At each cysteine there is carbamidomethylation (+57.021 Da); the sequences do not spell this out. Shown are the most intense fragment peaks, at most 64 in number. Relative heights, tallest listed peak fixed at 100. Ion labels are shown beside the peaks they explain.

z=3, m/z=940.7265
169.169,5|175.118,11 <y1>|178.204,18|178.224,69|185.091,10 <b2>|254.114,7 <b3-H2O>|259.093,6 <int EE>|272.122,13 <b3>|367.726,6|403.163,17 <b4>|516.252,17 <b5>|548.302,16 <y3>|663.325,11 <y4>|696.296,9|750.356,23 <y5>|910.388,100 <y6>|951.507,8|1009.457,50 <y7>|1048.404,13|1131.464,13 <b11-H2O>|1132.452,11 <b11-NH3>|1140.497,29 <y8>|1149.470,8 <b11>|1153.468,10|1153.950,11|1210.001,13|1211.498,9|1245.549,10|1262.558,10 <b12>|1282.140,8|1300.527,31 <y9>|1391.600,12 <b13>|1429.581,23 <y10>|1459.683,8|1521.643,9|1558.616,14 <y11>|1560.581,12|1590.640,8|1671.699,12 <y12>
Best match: SPSMISNDSETLEECMVCSDMK[GG]R [0.99]
Monoisotopic mass: 2819.1540 Da
Share of listed intensity explained: 66%
Cleavages seen: 15 of 22
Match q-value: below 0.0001
Protein match: E3 ubiquitin-protein ligase MIB1 (MIB1, Q86YT6)
Species: Homo sapiens
Measured neutral mass: 2819.158 Da

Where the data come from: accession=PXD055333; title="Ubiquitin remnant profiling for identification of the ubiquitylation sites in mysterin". Sample species: Homo sapiens. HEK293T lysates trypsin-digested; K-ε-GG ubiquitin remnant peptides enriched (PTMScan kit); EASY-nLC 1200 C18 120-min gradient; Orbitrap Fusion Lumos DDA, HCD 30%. Sample conditions: strain: HEK293T; material: cells; extract: K-ε-GG ubiquitin remnant peptide enrichment. Digestion of the proteins employed trypsin. The spectra come from Orbitrap Fusion Lumos, and fragmentation was by HCD.